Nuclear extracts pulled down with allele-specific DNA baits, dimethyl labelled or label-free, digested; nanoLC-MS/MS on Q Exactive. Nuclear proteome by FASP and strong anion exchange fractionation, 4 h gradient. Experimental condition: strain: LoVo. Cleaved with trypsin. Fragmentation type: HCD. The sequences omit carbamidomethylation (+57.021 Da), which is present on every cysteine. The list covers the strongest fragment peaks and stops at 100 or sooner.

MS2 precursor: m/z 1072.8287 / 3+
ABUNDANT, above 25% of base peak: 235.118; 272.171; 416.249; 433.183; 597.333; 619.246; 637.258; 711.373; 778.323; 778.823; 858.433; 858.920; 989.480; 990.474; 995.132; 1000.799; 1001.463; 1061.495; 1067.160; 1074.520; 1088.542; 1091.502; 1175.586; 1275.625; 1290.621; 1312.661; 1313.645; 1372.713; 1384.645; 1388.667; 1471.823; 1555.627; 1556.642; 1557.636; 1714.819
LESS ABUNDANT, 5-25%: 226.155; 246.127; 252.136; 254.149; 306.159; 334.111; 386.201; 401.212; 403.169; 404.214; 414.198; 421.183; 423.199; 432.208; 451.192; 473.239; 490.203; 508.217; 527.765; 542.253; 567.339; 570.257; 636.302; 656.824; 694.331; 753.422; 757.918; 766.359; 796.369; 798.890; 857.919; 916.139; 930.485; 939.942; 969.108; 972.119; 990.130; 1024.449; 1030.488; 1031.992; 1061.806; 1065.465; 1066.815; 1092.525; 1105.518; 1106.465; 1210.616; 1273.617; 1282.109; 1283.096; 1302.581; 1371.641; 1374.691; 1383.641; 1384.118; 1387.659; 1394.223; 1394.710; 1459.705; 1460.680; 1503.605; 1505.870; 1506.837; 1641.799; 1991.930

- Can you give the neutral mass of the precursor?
  M = (m/z − 1.00728) × 3 = 3215.464 Da.

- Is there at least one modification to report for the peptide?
  Negative.

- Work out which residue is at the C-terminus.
  Arginine, i.e. R.

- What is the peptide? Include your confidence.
  ESPHGEPFCLANYPSAFHSVMFNPVEPR, probability 0.99

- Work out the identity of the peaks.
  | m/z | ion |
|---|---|
| 272.171 | y2 |
| 1067.160 | prec-NH3+++ |
| 858.433 | y7 |
| 1175.586 | y10 |
| 1714.819 | y15 |
| 619.246 | b6-H2O |
| 637.258 | b6 |
| 1290.621 | y22++ |
| 989.480 | y8 |
| 597.333 | y5 |
| 1088.542 | y9 |
| 711.373 | y6 |
| 1312.661 | y11 |
| 433.183 | b4-H2O |
| 1000.799 | y26+++ |
| 1066.815 | prec-H2O+++ |
| 421.183 | internal PHGE |
| 1459.705 | y12 |
| 857.919 | y15++ |
| 1383.641 | y24++ |
| 1991.930 | y17 |
| 490.203 | b5-H2O |
| 1031.992 | y18++ |
| 508.217 | b5 |
| 451.192 | b4 |
| 1282.109 | y22-NH3++ |
| 423.199 | a4 |
| 401.212 | y3 |
| 656.824 | y11++ |